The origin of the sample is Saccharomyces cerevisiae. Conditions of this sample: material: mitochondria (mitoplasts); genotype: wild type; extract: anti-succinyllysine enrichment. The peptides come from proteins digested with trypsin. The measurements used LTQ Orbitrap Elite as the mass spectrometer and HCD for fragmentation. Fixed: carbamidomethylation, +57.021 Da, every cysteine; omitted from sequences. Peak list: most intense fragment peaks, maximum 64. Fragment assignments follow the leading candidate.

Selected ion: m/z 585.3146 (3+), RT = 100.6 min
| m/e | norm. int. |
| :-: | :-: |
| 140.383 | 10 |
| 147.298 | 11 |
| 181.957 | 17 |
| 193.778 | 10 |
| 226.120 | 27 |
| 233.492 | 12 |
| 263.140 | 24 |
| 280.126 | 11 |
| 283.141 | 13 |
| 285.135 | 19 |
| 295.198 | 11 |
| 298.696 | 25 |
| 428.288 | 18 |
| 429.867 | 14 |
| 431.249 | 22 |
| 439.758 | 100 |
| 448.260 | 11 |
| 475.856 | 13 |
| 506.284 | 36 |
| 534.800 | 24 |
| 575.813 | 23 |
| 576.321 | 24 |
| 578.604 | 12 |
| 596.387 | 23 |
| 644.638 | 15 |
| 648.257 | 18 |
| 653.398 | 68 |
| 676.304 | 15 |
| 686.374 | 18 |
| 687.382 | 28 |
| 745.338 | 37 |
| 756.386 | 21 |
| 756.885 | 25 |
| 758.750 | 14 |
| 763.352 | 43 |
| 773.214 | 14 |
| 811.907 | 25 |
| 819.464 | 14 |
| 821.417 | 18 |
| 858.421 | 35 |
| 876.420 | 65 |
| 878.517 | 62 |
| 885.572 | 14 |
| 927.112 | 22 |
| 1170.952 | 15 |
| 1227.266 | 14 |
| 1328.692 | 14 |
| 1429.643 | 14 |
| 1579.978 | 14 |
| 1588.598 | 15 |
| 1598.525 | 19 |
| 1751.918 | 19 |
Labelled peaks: y4 428.288, y6 596.387, y6 2+ 298.696, y7 653.398, y9 878.517, y9 2+ 439.758, b2 285.135, b4 676.304, b5 763.352, b6 876.420, y9-NH3 2+ 431.249, b5-H2O 745.338, b6-H2O 858.421, int. PQ 226.120, int. PQG 283.141
Best match: HFYK(succ)SLPQGPAPAIK (fairly high, 90%)
Mods: succinylation on K4
Elemental formula: C83H124N20O22
Monoisotopic mass: 1752.9199 Da
Precursor error: +1.2 ppm
Matched intensity: 48%
Bonds covered: 7 of 14
Protein match: ATP synthase subunit f, mitochondrial (ATP17, Q06405)
Species: Saccharomyces cerevisiae
Measured neutral mass: 1752.922 Da
Cleavage: one end was not made by the enzyme
Residues the ladder does not order: H1-F2, Y3-K4, P7-Q8, P10-A11, P12-K15